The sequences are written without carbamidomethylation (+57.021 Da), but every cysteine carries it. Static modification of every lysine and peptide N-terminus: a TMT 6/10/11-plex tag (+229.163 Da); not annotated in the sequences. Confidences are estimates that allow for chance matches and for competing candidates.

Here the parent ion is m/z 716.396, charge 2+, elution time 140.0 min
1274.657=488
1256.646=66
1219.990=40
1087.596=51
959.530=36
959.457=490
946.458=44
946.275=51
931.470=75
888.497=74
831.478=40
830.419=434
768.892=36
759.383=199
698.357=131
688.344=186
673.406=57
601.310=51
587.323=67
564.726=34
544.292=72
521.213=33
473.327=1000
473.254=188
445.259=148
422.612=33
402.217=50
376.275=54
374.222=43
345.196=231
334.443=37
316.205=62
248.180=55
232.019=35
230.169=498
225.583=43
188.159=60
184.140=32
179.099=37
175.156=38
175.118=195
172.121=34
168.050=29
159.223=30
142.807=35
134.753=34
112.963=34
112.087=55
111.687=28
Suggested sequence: DGAAGSAAEPK, firm, 99%
Mods: only the fixed ones
Matched intensity: 68%
Backbone bonds with an ion: 10 of 10
Source protein: J domain-containing protein (CHLRE_06g260350v5, A0A2K3DMQ4)
Neutral mass: 1430.777 Da
Peak annotations: y2 = 473.327, whole tag = 230.169, b9 = 959.457, b8 = 830.419, b1 = 345.196, b7 = 759.383, b3 = 473.254, b6 = 688.344, a3 = 445.259, a9 = 931.470, y7 = 888.497, b4 = 544.292, y4 = 673.406, y1 = 376.275, y10 = 1087.596, b5 = 601.310, b2 = 402.217, a2 = 374.222, y6 = 831.478, y8 = 959.530

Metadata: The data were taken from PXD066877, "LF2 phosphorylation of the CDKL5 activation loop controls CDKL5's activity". The sample was taken from Chlamydomonas reinhardtii. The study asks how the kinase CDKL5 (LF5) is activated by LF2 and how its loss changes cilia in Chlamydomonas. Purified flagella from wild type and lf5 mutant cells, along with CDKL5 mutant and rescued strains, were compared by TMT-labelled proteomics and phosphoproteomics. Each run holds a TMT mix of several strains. Cleaved with trypsin. Peptides were fragmented with HCD.